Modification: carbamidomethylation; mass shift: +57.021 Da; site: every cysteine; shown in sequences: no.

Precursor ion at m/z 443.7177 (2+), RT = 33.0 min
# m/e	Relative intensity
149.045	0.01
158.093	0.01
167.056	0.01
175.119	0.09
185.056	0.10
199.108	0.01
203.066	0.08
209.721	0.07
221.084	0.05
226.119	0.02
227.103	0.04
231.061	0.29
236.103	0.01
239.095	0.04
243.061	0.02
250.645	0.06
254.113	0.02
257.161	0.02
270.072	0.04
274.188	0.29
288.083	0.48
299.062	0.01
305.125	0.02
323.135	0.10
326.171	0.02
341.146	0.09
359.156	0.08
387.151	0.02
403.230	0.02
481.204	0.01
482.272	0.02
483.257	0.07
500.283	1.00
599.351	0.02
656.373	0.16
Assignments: y1 +R at 175.119; y2 +V at 274.188; y3 +E at 403.230; y4 +P at 500.283; y4++ at 250.645; y5 +V at 599.351; y6 +G at 656.373; b2 +DD at 231.061; b3 +G at 288.083; b4 +V at 387.151; y1-NH3 at 158.093; y2-NH3 at 257.161; y4-H2O at 482.272; y4-NH3 at 483.257; b3-H2O at 270.072; a2 at 203.066; a4 at 359.156; internal-PE-CO at 199.108; internal-PE at 227.103; internal-VPE at 326.171
Proposed peptides:
* DDGVPEVR [firm, 99%]
Elemental formula: C36H59N11O15 | Error: +1.8 ppm | Backbone bonds with an ion: 6 of 7 | Source protein: Neurosecretory protein VGF (Vgf, Q0VGU4) | Organism: Mus musculus

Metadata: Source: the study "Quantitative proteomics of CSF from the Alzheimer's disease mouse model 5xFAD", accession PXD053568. The sample was taken from Mus musculus. Experimental condition: material: cerebrospinal fluid. Proteins were digested with trypsin. How were the spectra acquired? On Q Exactive HF, using HCD.